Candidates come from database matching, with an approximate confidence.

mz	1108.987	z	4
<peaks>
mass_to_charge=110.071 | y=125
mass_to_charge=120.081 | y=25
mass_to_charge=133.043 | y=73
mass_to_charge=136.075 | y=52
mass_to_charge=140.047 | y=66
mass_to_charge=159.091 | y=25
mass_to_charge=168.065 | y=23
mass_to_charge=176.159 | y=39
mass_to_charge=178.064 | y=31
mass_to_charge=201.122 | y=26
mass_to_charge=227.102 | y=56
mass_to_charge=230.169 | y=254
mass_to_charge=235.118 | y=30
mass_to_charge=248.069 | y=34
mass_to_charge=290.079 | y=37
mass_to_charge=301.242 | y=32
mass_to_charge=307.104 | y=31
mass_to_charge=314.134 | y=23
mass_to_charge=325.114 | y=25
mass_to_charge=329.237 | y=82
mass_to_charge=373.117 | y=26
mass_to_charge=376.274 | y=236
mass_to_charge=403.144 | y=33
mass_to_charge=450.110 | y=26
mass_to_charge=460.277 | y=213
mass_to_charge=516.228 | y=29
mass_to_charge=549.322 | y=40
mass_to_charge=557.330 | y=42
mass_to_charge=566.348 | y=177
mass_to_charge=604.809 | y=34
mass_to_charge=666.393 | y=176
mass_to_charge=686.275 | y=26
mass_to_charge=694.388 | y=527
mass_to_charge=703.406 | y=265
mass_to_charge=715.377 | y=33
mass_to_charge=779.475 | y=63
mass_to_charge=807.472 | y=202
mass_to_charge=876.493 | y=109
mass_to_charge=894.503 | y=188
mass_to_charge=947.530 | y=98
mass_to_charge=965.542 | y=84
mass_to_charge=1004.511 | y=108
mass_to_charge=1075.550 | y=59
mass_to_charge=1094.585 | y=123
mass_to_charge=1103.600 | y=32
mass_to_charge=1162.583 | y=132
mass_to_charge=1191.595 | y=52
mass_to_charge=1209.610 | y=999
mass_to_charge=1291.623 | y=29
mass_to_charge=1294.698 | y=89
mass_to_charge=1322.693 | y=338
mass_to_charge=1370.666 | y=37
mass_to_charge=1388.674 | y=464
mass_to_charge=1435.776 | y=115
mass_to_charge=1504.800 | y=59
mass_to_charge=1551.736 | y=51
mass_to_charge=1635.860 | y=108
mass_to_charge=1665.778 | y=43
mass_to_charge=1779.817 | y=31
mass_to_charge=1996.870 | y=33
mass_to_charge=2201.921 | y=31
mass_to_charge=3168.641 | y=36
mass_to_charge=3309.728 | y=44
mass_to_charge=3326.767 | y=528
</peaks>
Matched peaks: 376.274 = y1 +K[TMT6plex]; 566.348 = y2 +W[Trp->Kynurenin]; 703.406 = y3 +H; 1004.511 = y5 +WD; 1075.550 = y6 +A; 1162.583 = y7 +S; 1291.623 = y8 +E; 1388.674 = y9 +P; 1551.736 = y10 +Y; 1665.778 = y12 +GG; 1779.817 = y13 +N; 1996.870 = y15 +GC[Carbamidomethyl]; 329.237 = b1 +[TMT6plex]-V; 460.277 = b2 +M; 557.330 = b3 +P; 694.388 = b4 +H; 807.472 = b5 +I; 894.503 = b6 +S; 965.542 = b7 +A; 1094.585 = b8 +E; 1209.610 = b9 +D; 1322.693 = b10 +L; 1435.776 = b11 +L; 549.322 = y2-NH3; 1370.666 = y9-H2O; 876.493 = b6-H2O; 947.530 = b7-H2O; 1191.595 = b9-H2O; 1504.800 = b12-H2O; 301.242 = a1; 666.393 = a4; 779.475 = a5; 1294.698 = a10; 201.122 = int(IS); 227.102 = int(PE); 235.118 = int(PH); 248.069 = int(SC[Carbamidomethyl]); 290.079 = int(C[Carbamidomethyl]E); 314.134 = int(PES); 403.144 = int(SAED); 450.110 = int(C[Carbamidomethyl]C[Carbamidomethyl]E); 686.275 = int(PESAWD); 110.071 = imm(H); 133.043 = imm(C(cam)); 136.075 = imm(Y); 159.091 = imm(W); 230.169 = intact tag
Best hit: [TMT6plex]-VMPHISAEDLLSC[Carbamidomethyl]C[Carbamidomethyl]ETC[Carbamidomethyl]GM[Oxidation]GC[Carbamidomethyl]NGGYPESAWDHW[Trp->Kynurenin]K[TMT6plex]
Reliability: high, 90%
Formula: C181[13C]8H284N48[15N]2O61S6; Theoretical neutral mass: 4431.9191 Da; Backbone bonds with an ion: 23 of 33; Source protein: Peptidase C1A papain C-terminal domain-containing protein (NEMVEDRAFT_v1g191860, A7SNX0); Position in protein: 53-86; Protein's organism: Nematostella vectensis; Order not fixed by the main ion series: S12-M19, G20-C21, W30-D31

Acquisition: Biological source: Nematostella vectensis. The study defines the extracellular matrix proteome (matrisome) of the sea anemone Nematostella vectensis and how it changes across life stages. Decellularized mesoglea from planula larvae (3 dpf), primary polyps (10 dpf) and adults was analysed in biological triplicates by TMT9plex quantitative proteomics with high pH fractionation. Sample details: material: decellularized mesoglea (extracellular matrix). The digestion used trypsin. MS used: Q Exactive.